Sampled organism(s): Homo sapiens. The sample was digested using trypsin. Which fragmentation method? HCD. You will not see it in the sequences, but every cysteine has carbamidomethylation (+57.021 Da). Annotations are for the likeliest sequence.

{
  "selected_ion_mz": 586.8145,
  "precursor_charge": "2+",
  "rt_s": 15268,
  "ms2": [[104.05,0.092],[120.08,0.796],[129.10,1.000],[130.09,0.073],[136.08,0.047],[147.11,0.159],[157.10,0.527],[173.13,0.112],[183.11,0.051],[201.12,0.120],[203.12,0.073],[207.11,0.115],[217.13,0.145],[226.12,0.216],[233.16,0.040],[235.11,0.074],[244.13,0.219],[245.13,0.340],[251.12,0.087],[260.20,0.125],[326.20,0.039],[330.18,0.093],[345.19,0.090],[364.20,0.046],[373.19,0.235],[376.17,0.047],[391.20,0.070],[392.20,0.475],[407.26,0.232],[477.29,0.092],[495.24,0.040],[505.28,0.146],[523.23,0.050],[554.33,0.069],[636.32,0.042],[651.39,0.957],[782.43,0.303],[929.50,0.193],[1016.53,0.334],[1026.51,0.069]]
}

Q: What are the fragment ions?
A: a1 = 129.10 | y5 = 651.39 | Imm-F = 120.08 | b1 = 157.10 | PFF internal = 392.20 | PF internal = 245.13 | y8 = 1016.53 | y6 = 782.43 | b3-H2O = 373.19 | y3 = 407.26 | b2 = 244.13 | b2-H2O = 226.12 | y7 = 929.50 | y1 = 147.11 | PFFL internal = 505.28 | PF-CO internal = 217.13 | y2 = 260.20 | SF-CO internal = 207.11 | Imm-M = 104.05 | SF internal = 235.11 | y1-NH3 = 130.09 | b3 = 391.20 | y4 = 554.33 | b8 = 1026.51 | FMP internal = 376.17 | y5 2+ = 326.20

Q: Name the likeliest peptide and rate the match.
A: [Carbamyl]-LSFMPFFLK
Reliability: almost certain, 99%

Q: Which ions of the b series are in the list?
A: b1, b2, b3 and b8.